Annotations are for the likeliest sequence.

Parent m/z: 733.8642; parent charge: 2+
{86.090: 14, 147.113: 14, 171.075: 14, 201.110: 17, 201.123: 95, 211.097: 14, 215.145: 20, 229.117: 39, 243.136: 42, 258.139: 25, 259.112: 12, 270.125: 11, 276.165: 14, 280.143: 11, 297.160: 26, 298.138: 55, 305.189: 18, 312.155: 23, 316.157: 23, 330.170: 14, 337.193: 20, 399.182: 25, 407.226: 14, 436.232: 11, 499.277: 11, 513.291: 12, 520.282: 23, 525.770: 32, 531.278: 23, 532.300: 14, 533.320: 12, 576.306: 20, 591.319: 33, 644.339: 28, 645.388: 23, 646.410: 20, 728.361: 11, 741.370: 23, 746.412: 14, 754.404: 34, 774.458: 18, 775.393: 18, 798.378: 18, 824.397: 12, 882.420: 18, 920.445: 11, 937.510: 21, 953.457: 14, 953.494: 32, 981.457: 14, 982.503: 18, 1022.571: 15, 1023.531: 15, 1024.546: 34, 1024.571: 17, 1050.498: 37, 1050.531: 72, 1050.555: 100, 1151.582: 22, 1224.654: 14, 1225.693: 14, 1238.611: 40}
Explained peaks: 147.11 = y1, 201.12 = a2, 229.12 = b2, 298.14 = b3-H2O, 520.28 = y4, 525.77 = y9^2+, 591.32 = y5, 644.34 = internal PAQYAL, 1050.53 = y9, 1151.58 = y10, 1238.61 = y11
Plausible peptides:
1) DLSTPAQYALMEK	firm
PTMs: none | Theoretical neutral mass: 1465.7123 Da | Taxon: Homo sapiens

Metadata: The sample was prepared from Homo sapiens. Sample conditions: material: induced pluripotent stem cells; strain: 32R1-P32. Digestion of the proteins employed trypsin. The experiment used TripleTOF 5600 as its mass spectrometer.